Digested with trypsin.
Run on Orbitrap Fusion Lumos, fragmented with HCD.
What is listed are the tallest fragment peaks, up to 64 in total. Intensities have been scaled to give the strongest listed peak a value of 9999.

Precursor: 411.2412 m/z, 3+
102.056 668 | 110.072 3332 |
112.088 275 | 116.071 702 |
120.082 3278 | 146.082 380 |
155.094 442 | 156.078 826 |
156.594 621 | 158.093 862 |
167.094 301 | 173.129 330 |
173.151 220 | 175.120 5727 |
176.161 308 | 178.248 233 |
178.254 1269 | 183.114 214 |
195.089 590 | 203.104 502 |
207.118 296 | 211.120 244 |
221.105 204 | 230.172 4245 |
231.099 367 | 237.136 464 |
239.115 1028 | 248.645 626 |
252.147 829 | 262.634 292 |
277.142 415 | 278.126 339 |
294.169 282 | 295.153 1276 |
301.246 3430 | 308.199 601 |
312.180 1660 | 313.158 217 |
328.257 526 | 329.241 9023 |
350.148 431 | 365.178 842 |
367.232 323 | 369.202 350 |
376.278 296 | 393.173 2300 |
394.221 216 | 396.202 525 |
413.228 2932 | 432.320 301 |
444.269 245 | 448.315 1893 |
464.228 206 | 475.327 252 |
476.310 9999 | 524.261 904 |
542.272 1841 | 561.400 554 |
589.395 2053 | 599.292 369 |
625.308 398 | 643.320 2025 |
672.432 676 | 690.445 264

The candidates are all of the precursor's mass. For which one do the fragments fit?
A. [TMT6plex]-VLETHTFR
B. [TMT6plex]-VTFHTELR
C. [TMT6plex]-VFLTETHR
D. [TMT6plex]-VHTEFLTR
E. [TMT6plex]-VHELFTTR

C, sequence [TMT6plex]-VFLTETHR. For the b and y ions, the match counts are 2 for A, 2 for B, 11 for C, 2 for D and 2 for E.

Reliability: confident
Marked peaks: [(102.056, "imm. E"), (110.072, "imm. H"), (112.088, "imm. R-NH3"), (120.082, "imm. F"), (156.594, "y2²⁺"), (158.093, "y1-NH3"), (175.120, "y1"), (203.104, "internal TE-CO"), (207.118, "y3²⁺"), (211.120, "internal TH-CO"), (221.105, "internal TH-H2O"), (230.172, "tag ion"), (231.099, "internal TE"), (239.115, "internal TH"), (262.634, "y4-H2O²⁺"), (294.169, "y2-H2O"), (295.153, "y2-NH3"), (301.246, "a1"), (312.180, "y2"), (313.158, "y5-H2O²⁺"), (329.241, "b1"), (396.202, "y3-NH3"), (413.228, "y3"), (448.315, "a2"), (476.310, "b2"), (524.261, "y4-H2O"), (542.272, "y4"), (561.400, "a3"), (589.395, "b3"), (625.308, "y5-H2O"), (643.320, "y5"), (672.432, "b4-H2O"), (690.445, "b4")]